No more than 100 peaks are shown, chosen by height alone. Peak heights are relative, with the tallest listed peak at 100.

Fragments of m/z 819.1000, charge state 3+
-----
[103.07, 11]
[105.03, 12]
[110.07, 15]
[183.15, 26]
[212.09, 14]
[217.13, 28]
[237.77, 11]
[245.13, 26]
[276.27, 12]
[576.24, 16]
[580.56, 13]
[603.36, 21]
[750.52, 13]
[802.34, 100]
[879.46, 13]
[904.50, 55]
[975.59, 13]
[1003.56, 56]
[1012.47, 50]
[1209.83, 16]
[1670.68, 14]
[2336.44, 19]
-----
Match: not identified

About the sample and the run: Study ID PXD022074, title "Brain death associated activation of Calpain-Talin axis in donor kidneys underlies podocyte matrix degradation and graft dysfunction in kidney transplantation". The sample was taken from Homo sapiens. Recorded for this sample: run type: fraction series; material: kidney cortex biopsy, pooled; fraction: gel slice 21. The peptides come from proteins digested with trypsin. Data acquired on Q Exactive HF.